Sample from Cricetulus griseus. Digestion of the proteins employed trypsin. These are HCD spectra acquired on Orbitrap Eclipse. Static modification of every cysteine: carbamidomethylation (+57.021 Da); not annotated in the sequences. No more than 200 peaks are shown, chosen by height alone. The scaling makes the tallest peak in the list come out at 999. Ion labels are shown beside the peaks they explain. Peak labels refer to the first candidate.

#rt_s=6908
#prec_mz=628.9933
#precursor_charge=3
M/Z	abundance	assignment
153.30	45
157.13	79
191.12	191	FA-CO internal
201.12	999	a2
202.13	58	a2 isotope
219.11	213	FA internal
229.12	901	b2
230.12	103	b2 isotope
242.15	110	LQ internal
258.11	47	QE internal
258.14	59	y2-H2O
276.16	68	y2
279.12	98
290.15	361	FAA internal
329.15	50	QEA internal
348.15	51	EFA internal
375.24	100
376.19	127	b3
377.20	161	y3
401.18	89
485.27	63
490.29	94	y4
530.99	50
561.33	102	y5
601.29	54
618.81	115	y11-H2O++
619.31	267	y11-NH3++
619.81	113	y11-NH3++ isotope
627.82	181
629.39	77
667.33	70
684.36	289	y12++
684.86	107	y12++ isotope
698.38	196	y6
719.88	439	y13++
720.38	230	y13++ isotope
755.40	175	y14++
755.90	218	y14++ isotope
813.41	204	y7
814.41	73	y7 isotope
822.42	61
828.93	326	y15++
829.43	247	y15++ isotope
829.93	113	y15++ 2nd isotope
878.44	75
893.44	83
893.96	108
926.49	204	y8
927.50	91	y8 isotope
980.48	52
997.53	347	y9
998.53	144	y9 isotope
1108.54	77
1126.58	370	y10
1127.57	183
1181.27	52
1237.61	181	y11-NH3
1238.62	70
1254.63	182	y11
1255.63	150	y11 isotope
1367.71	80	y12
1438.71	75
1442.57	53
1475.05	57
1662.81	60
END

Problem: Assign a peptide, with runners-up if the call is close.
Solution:
- VEFAALQEALDHALTEK 0.99

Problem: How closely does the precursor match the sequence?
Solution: Calculated m/z 628.9949 implies an error of -2.6 ppm.